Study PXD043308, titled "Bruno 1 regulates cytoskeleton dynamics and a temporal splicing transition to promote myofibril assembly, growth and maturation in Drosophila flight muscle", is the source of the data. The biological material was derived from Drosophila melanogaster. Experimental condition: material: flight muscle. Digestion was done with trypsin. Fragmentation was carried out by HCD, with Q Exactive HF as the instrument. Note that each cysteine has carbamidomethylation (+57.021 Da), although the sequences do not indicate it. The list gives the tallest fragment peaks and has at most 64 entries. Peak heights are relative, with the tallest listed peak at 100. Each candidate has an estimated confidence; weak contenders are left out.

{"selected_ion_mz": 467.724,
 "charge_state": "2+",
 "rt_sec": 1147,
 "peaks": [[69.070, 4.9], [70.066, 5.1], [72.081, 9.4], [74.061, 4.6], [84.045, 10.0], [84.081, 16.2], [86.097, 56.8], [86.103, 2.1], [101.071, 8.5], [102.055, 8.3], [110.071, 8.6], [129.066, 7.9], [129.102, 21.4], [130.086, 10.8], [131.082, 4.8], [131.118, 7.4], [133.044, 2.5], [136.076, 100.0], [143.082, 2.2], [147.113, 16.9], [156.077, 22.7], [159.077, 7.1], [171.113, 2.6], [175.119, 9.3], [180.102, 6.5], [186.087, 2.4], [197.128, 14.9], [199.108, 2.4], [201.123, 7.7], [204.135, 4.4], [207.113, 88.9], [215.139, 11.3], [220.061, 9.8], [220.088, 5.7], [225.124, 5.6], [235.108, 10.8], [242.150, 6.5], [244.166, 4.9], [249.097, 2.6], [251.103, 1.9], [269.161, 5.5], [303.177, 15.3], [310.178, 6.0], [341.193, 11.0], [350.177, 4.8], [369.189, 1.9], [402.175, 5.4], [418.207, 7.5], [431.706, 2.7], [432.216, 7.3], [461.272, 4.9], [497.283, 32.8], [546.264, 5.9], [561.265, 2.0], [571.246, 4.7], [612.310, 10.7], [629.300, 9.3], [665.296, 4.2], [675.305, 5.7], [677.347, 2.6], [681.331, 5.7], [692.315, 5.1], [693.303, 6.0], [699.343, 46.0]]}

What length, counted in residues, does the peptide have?
It contains 8 residues.

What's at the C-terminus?
That is arginine (R).

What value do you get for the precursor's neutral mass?
933.433 Da, from (m/z − 1.00728) × 2.

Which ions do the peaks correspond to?
Imm-Q-NH3 84.045, Imm-L/I 86.097, Imm-Q 101.071, y1 175.119, b2-NH3 225.124, b2 242.150, y3 303.177, y7-H2O++ 402.175, y4 418.207, y5 546.264, y6-CH4SO 629.300, y6 693.303

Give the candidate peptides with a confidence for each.
IQM[Oxidation]QDAGR
How sure: high, 99%

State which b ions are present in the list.
b2.

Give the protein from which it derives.
Mitochondrial glutamate carrier 2 (GC1, Q9VGF7), residues 145 to 152 (shared; other genes: 1).